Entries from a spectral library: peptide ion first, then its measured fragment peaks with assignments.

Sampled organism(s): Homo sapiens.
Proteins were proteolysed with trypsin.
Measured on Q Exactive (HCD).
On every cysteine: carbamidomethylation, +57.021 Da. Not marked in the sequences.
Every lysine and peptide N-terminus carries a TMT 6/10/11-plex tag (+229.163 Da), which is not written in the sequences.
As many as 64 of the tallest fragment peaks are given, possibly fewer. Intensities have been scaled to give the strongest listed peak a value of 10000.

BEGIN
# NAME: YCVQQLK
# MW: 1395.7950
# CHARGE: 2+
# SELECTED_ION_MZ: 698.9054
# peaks
132.077, 722
133.042, 265 immonium C(cam)
173.149, 215
175.119, 346
175.156, 274
176.159, 547
186.153, 848
188.160, 563
216.098, 217
230.170, 10000 intact tag
248.180, 1753
258.054, 305
275.081, 1493
330.235, 452
345.197, 297
358.228, 1529
359.213, 213
365.239, 1414 a1
376.276, 4782 y1
393.234, 1780 b1
462.267, 232
471.311, 352
472.159, 268
489.359, 1593 y2
490.172, 302
525.269, 906 a2
539.339, 1298
553.265, 3222 b2
576.334, 825
597.826, 231
600.392, 353 y3-NH3
607.265, 304
610.376, 1401
617.417, 1375 y3
624.336, 1206 a3
652.331, 1283 b3
681.413, 2565
690.389, 283 prec-NH3^2
745.475, 1171 y4
752.395, 262 a4
780.393, 1761 b4
786.471, 572
794.498, 1842
797.413, 624
844.546, 896 y5
880.451, 302 a5
901.526, 231
907.584, 634
908.450, 2022 b5
970.569, 684
988.553, 287
1004.578, 1333 y6
1008.634, 295
1021.535, 1098 b6
1039.544, 545
1167.638, 1120
1222.665, 239
1224.659, 254
1238.674, 1655
1239.677, 2079
1240.676, 2141
1241.689, 2259
1242.684, 2562
1326.706, 212
END
Conf.: 99%

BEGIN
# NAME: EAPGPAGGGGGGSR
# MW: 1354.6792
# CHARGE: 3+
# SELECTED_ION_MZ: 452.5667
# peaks
141.102, 322 AP-CO internal
158.092, 444 y1-NH3
169.097, 220 AP internal
175.119, 784 y1
184.072, 137
230.170, 889 intact tag
241.093, 178
245.124, 227 y2-NH3
248.180, 517
302.146, 291 y3-NH3
319.172, 205 y3
325.125, 131
331.218, 477 a1
341.191, 120
359.167, 195 y4-NH3
359.213, 1287 b1
367.228, 115
376.194, 399 y4
376.276, 216
386.688, 143 y10^2
402.255, 446 a2
412.157, 133
430.250, 2460 b2
433.215, 547 y5
490.237, 739 y6
527.302, 560 b3
530.232, 136 y7-NH3
547.258, 1021 y7
556.330, 723 a4
566.315, 154 b4-H2O
569.242, 162
583.321, 398
584.324, 10000 b4
586.269, 156 y8-H2O
587.253, 209 y8-NH3
604.280, 3657 y8
675.317, 1427 y9
724.417, 221 a6
752.413, 168 b6
829.392, 161 y11
END
Conf.: 99%

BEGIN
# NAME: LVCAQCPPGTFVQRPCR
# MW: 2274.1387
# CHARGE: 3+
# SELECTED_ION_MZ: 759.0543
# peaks
133.043, 3358 immonium C(cam)
175.119, 2805 y1
200.103, 990 AQ internal
230.170, 10000 intact tag
248.181, 1489
291.694, 2097
301.680, 1016
315.259, 3044 a1
329.238, 1211
343.254, 6844 b1
360.133, 1392 CAQ internal
376.277, 1879
415.175, 1004 y3-NH3
432.202, 3606 y3
442.323, 5306 b2
447.313, 1973
451.784, 2104
458.200, 1084
466.297, 1542
481.242, 1214
509.298, 5561
511.344, 2129
560.397, 2549
563.260, 1440
566.812, 3720
577.258, 1097
602.357, 5939 b3
602.832, 1305
603.353, 1276
645.394, 1233 a4
649.328, 2068 y11-NH3^2
657.840, 3968 y11^2
663.281, 6982
673.391, 4920 b4
675.422, 1277
690.417, 1262
699.336, 1199 y5-NH3
705.825, 1325
719.824, 2815
746.458, 1489
773.453, 1164 a5
776.366, 967
801.449, 5854 b5
840.883, 1266
870.469, 1405
917.416, 1044 y15^2
917.916, 1374 y15^2+i
933.484, 2487 a6
945.469, 1168 y7-NH3
961.480, 3177 b6
966.950, 1017 y16^2
967.458, 1784 y16^2+i
1051.507, 975
1059.015, 1412
1060.010, 3856
1103.539, 1494 y9-NH3
1157.587, 1450
1158.581, 2008
1175.601, 900
1200.594, 4037 y10-NH3
1218.615, 925
1254.635, 1072
1297.646, 3406 y11-NH3
1314.669, 1030 y11
END
Conf.: 99%